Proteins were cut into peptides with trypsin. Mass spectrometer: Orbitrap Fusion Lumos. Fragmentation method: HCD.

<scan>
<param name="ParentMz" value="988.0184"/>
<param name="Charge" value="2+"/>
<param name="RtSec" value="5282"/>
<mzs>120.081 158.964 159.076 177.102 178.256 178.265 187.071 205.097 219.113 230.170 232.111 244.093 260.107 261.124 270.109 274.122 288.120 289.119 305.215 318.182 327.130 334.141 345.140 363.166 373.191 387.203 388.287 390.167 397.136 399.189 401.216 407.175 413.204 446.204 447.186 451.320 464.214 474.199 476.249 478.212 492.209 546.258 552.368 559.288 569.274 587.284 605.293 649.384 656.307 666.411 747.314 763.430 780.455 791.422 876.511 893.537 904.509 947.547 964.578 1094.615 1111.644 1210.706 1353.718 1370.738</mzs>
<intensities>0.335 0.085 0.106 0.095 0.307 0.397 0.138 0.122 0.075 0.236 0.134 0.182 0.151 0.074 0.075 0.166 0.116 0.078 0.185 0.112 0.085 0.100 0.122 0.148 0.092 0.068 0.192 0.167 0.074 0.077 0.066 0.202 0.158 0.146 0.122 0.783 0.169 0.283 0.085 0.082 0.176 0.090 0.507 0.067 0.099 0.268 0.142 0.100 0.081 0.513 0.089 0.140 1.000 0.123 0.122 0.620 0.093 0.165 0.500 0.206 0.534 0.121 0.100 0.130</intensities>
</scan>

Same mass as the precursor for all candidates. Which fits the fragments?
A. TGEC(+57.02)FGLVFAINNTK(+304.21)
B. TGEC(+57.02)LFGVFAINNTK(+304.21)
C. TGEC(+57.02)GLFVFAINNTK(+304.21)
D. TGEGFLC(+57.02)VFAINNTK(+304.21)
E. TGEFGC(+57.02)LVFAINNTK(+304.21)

D; TGEGFLC(+57.02)VFAINNTK(+304.21). b and y ion matches: 10 for A, 10 for B, 10 for C, 14 for D and 11 for E.

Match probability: 0.99
Assignments: 780.455 y4; 451.320 y1; 893.537 y5; 1111.644 y7; 666.411 y3; 552.368 y2; 964.578 y6; 120.081 imm F; 474.199 b5-H2O; 587.284 b6-H2O; 1094.615 y7-NH3; 407.175 internal C(+57.02)VF; 305.215 tag ion; 244.093 internal GEG; 492.209 b5; 464.214 a5; 274.122 internal LC(+57.02); 947.547 y6-NH3; 260.107 internal C(+57.02)V; 605.293 b6; 763.430 y4-NH3; 187.071 internal GE; 232.111 internal C(+57.02)V-CO; 1370.738 y9; 205.097 internal GF; 876.511 y5-NH3; 345.140 b4; 1210.706 y8; 288.120 b3; 318.182 internal GFL; 159.076 b2; 334.141 internal EGF; 649.384 y3-NH3; 1353.718 y9-NH3; 177.102 internal GF-CO; 373.191 internal LC(+57.02)V; 747.314 b7-H2O; 327.130 b4-H2O; 478.212 internal GFLC(+57.02); 219.113 internal FA; 270.109 b3-H2O